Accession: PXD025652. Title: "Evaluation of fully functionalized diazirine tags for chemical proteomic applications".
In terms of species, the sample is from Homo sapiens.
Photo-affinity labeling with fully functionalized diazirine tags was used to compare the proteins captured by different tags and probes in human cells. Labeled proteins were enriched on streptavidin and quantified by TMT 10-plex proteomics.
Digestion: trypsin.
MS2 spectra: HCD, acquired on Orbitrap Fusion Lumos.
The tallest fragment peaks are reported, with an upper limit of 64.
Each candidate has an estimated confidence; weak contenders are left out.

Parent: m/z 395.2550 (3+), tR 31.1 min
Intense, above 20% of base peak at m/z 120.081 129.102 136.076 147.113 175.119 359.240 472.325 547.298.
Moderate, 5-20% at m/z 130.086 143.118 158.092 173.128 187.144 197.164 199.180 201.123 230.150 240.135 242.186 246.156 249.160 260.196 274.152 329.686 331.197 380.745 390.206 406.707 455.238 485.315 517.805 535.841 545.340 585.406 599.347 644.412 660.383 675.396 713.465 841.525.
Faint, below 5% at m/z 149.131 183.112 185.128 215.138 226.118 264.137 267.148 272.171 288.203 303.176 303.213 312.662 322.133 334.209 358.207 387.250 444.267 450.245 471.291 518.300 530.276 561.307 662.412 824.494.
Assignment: LTKQQLILAR (confidence 0.99)
Molecular formula: C53H98N16O14; Theoretical neutral mass: 1182.7448 Da; Precursor mass error: -1.4 ppm; Explained intensity: 27%; Bond coverage: 9 of 9; Protein: 26S proteasome non-ATPase regulatory subunit 8 (PSMD8, P48556); Species: Homo sapiens; Observed mass: 1182.743 Da
Fragment assignments: y1-NH3 at 158.092 | y1 at 175.119 | a2 at 187.144 | b2 at 215.138 | y2 at 246.156 | internal TKQ at 358.207 | y3 at 359.240 | b4 at 471.291 | y4 at 472.325 | y8^2 at 485.315 | y9^2 at 535.841 | y5 at 585.406 | b5 at 599.347 | y6 at 713.465 | y7-NH3 at 824.494 | y7 at 841.525